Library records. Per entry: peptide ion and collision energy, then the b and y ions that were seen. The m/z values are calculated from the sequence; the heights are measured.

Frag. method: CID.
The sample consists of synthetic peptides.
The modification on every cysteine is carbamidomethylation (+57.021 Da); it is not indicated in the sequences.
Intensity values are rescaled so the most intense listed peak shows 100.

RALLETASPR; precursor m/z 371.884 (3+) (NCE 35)
m/z: 266.148, i: 50, label: y5++
m/z: 272.172, i: 17, label: y2+
m/z: 292.182, i: 33, label: b5++
m/z: 341.230, i: 33, label: b3+
m/z: 342.706, i: 50, label: b6++
m/z: 359.204, i: 100, label: y3+
m/z: 378.224, i: 50, label: b7++
m/z: 430.241, i: 33, label: y4+
m/z: 454.314, i: 50, label: b4+
m/z: 531.289, i: 33, label: y5+
m/z: 583.356, i: 33, label: b5+

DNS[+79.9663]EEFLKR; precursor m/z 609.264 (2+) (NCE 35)
m/z: 175.119, i: 2, label: y1+
m/z: 230.077, i: 4, label: b2+
m/z: 303.214, i: 4, label: y2+
m/z: 397.076, i: 2, label: b3+
m/z: 411.229, i: 3, label: y6++
m/z: 416.298, i: 5, label: y3+
m/z: 494.729, i: 9, label: y7++
m/z: 551.750, i: 100, label: y8++
m/z: 563.366, i: 9, label: y4+
m/z: 655.161, i: 1, label: b5+
m/z: 692.409, i: 8, label: y5+
m/z: 821.452, i: 17, label: y6+
m/z: 915.313, i: 1, label: b7+

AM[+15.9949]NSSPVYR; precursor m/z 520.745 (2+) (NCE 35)
m/z: 175.119, i: 5, label: y1+
m/z: 219.080, i: 26, label: b2+
m/z: 267.655, i: 2, label: y4++
m/z: 333.123, i: 13, label: b3+
m/z: 338.182, i: 21, label: y2+
m/z: 420.155, i: 29, label: b4+
m/z: 437.251, i: 2, label: y3+
m/z: 485.227, i: 18, label: y8++
m/z: 507.187, i: 16, label: b5+
m/z: 534.303, i: 71, label: y4+
m/z: 621.336, i: 68, label: y5+
m/z: 703.308, i: 5, label: b7+
m/z: 708.367, i: 29, label: y6+
m/z: 822.410, i: 100, label: y7+
m/z: 866.371, i: 4, label: b8+

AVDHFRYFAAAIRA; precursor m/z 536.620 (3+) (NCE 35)
m/z: 359.240, i: 4, label: y3+
m/z: 363.688, i: 4, label: b6++
m/z: 423.199, i: 4, label: b4+
m/z: 430.277, i: 11, label: y4+
m/z: 441.745, i: 32, label: y8++
m/z: 445.219, i: 7, label: b7++
m/z: 501.314, i: 21, label: y5+
m/z: 518.754, i: 25, label: b8++
m/z: 519.796, i: 11, label: y9++
m/z: 554.272, i: 18, label: b9++
m/z: 572.352, i: 14, label: y6+
m/z: 589.791, i: 11, label: b10++
m/z: 593.330, i: 39, label: y10++
m/z: 625.309, i: 7, label: b11++
m/z: 661.859, i: 32, label: y11++
m/z: 719.420, i: 100, label: y7+